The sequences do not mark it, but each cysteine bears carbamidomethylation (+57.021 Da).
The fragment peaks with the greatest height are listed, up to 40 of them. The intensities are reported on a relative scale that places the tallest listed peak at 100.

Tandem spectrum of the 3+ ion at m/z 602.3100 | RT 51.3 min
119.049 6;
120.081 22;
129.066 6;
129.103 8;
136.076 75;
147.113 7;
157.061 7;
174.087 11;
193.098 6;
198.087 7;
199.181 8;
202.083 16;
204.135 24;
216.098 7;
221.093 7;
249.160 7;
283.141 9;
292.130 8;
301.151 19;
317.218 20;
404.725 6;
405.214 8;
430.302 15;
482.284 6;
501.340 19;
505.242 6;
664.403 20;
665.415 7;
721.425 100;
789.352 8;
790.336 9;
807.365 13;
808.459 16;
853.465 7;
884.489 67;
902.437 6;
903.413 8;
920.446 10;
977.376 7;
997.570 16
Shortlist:
1) NSVGFSSQLYGYALLGK isolated at M+1 - 0.85
Modified residues: none; Explained intensity: 87%; Backbone bonds with an ion: 12 of 16; Protein match: Small ribosomal subunit protein mS27 (MRPS27, Q92552); Position in protein: 217-233; Neutral mass: 1803.908 Da (M+1 peak)
Peak identities:
ion	m/z
imm(F)	120.08
y1-H2O	129.10
imm(Y)	136.08
y1	147.11
a2	174.09
internal YG-CO	193.10
internal SQ-H2O	198.09
b2	202.08
y2	204.14
internal SQ	216.10
internal YG	221.09
b3-H2O	283.14
internal GFS	292.13
b3	301.15
y3	317.22
internal QLY	405.21
y4	430.30
y5	501.34
b5	505.24
y6	664.40
y7	721.43
b8-H2O	789.35
b8-NH3	790.34
b8	807.37
y8	884.49
b9-H2O	902.44
b9-NH3	903.41
b9	920.45
y9	997.57

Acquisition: Species: Homo sapiens. The peptides result from digestion with trypsin. Fragmentation | HCD.